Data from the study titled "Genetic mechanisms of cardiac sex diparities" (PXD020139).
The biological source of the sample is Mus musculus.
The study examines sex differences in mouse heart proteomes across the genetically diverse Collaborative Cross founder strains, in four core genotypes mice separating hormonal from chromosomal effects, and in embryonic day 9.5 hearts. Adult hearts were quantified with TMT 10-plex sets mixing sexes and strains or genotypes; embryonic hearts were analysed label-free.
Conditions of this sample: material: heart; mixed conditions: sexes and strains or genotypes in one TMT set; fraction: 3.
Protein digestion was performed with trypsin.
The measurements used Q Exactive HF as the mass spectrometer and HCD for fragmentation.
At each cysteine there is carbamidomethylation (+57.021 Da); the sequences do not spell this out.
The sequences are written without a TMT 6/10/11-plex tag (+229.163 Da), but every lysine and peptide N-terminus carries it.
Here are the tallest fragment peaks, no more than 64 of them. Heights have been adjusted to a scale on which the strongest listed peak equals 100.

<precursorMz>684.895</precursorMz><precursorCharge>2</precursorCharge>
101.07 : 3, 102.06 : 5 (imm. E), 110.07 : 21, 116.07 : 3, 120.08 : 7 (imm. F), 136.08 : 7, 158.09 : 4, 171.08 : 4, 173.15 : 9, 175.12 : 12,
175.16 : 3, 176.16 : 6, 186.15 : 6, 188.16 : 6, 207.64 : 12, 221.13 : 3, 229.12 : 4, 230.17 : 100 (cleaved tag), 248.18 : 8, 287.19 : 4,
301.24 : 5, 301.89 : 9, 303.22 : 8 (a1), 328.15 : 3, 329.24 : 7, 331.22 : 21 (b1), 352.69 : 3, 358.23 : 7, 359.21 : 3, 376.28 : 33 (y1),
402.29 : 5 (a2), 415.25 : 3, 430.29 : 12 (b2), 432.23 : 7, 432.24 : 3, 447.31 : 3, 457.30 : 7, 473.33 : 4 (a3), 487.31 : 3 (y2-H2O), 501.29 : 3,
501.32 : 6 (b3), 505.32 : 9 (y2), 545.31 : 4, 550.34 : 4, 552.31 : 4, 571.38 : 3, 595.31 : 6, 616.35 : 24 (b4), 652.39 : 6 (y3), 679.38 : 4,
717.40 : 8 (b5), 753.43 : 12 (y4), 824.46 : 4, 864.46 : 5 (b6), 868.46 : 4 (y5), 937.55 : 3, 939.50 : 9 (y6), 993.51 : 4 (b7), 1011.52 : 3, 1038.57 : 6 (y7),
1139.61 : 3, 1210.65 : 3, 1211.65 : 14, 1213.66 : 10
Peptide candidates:
* TVADTFEK 99%
Modified residues: only the fixed ones
Chemical formula: C56[13C]8H103N11[15N]2O19
Calculated monoisotopic mass: 1367.7702 Da
Share of listed intensity explained: 55%
Cleavages seen: 7 of 7
From protein: Mitochondrial dynamics protein MID51 (Mief1, Q8BGV8)
Protein's organism: Mus musculus
Neutral mass: 1367.775 Da